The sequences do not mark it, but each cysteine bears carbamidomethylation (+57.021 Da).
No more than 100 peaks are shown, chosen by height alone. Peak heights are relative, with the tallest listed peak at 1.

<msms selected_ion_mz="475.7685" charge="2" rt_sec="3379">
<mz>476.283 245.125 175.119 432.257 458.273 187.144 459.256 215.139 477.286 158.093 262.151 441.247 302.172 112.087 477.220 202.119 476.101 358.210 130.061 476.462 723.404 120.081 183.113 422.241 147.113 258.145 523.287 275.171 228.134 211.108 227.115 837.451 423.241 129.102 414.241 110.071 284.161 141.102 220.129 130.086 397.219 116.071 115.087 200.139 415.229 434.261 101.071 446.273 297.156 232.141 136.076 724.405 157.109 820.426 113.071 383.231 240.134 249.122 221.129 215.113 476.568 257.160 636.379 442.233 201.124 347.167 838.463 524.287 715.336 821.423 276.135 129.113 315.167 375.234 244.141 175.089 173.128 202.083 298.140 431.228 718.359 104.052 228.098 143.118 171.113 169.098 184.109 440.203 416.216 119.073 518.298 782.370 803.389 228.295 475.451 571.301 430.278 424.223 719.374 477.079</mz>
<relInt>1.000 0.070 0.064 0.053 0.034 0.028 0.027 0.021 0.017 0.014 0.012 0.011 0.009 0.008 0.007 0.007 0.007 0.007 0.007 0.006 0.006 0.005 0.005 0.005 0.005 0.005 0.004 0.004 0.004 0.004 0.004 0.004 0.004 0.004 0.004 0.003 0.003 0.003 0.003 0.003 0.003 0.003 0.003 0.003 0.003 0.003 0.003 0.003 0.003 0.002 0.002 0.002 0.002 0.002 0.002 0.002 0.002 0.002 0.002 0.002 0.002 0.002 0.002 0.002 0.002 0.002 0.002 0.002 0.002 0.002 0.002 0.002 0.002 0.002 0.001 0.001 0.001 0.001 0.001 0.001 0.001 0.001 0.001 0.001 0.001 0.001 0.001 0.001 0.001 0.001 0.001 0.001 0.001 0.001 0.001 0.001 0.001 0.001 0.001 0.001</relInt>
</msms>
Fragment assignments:
147.113  y1 +K
275.171  y2 +Q
422.241  y3 +F
523.287  y4 +T
262.151  y4++
636.379  y5 +L
723.404  y6 +S
837.451  y7 +N
228.134  b2 +LN
315.167  b3 +S
129.102  y1-H2O
130.086  y1-NH3
257.160  y2-H2O
258.145  y2-NH3
820.426  y7-NH3
211.108  b2-NH3
297.156  b3-H2O
298.140  b3-NH3
200.139  a2
101.071  immonium Q
120.081  immonium F
524.287  y4 M+1
724.405  y6 M+1
821.423  y7-NH3 M+1
Proposed peptides:
  LNSLTFQK, 0.90
PTMs: none | Monoisotopic mass: 949.5233 Da | Matched intensity: 6% | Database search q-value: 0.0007 | Taxon: Bombyx mori | Order not shown by the fragments: none

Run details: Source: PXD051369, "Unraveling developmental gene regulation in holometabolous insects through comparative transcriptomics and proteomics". The sample was obtained from Bombyx mori. The sample: material: whole animal; time: egg, freshly laid (white); stage: egg. The protein sample was treated with trypsin for digestion. Measured on Orbitrap Exploris 480 (HCD).